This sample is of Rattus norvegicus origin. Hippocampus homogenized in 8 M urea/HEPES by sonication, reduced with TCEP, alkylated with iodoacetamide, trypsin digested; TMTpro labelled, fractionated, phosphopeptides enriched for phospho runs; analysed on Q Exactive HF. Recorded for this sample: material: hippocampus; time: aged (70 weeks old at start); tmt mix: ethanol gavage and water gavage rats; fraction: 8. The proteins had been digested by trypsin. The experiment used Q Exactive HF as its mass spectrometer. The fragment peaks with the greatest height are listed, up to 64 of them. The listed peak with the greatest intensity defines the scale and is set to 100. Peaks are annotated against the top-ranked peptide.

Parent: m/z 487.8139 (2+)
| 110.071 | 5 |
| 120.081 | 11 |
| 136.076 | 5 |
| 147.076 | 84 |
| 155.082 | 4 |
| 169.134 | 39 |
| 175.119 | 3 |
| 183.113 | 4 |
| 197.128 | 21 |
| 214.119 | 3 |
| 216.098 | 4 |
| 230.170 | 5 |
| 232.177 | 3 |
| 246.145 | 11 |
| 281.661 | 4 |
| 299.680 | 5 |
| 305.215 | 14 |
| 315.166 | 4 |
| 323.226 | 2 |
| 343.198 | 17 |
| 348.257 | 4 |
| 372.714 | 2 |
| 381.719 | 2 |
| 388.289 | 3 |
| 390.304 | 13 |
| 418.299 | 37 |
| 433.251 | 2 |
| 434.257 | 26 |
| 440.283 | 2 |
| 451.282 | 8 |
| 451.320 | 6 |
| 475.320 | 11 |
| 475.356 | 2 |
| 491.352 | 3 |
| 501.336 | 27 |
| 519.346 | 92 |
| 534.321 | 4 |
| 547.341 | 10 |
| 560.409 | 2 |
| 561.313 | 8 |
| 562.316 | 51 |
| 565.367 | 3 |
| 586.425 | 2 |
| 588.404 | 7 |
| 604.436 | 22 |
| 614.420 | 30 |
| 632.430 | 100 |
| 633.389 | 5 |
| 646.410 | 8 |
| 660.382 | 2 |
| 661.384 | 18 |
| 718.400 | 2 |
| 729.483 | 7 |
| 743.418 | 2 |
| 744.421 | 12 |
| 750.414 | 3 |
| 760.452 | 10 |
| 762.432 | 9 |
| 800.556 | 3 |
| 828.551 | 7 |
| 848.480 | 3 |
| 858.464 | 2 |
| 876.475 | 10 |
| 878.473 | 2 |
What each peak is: 147.076 [y2 +AG] | 246.145 [y3 +V] | 343.198 [y4 +P] | 519.346 [b2 +[TMTpro]-TL] | 632.430 [b3 +L] | 729.483 [b4 +P] | 828.551 [b5 +V] | 501.336 [b2-H2O] | 614.420 [b3-H2O] | 491.352 [a2] | 604.436 [a3] | 800.556 [a5] | 169.134 [int(PV-CO)] | 197.128 [int(PV)] | 305.215 [whole tag]
Possible sequences: {"[TMTpro]-TLLPVAG": 0.65, "[TMTpro]-LTLPVAG": 0.10}